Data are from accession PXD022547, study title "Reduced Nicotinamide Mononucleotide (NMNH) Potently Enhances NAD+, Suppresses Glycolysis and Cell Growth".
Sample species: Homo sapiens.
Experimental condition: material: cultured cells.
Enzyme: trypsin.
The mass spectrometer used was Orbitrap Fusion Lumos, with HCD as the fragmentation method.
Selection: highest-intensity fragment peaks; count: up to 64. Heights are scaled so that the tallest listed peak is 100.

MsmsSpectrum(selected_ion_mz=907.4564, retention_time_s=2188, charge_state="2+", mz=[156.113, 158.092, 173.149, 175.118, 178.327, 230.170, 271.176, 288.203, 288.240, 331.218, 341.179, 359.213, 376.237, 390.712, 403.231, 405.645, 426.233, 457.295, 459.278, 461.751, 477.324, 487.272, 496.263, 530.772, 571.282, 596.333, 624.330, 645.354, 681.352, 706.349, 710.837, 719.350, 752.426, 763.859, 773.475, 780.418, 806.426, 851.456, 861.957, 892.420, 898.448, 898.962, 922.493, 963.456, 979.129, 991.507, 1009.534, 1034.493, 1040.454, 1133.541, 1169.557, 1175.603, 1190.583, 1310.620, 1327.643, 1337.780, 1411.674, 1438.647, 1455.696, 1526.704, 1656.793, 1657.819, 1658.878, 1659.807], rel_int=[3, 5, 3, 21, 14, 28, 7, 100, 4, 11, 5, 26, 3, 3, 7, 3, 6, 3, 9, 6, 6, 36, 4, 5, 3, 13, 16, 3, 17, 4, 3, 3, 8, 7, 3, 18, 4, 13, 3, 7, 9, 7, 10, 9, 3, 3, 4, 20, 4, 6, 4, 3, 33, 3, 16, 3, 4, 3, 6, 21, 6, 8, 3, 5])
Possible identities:
1) [TMT6plex]-EQHGVAASC[Carbamidomethyl]LEDLR [0.99]
PTMs: a TMT 6/10/11-plex tag on the N-terminus and carbamidomethylation on C9 | Chemical formula: C72[13C]4H125N22[15N]O26S | Precursor error: -0.5 ppm | Intensity explained: 80% | Cleavages seen: 12 of 13 | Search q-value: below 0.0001 | Protein match: DNA fragmentation factor subunit alpha (DFFA, O00273) | Protein positions: 30-43 | Protein's organism: Homo sapiens | Measured neutral mass: 1812.898 Da
Marked peaks:
y1: 175.118
y2: 288.203
y3: 403.231
y5: 645.354
y7: 892.420
y8: 963.456
y9: 1034.493
y11: 1190.583
y12: 1327.643
y13: 1455.696
b1: 359.213
b2: 487.272
b3: 624.330
b4: 681.352
b5: 780.418
b6: 851.456
b7: 922.493
b7^2: 461.751
b8: 1009.534
b9: 1169.557
b11: 1411.674
b11^2: 706.349
b12: 1526.704
b12^2: 763.859
y1-NH3: 158.092
y2-NH3: 271.176
y12-NH3: 1310.620
y13-H2O^2: 719.350
b8-H2O: 991.507
b8-H2O^2: 496.263
a1: 331.218
a2: 459.278
a3: 596.333
a5: 752.426
precursor-H2O^2: 898.448
tag ion: 230.170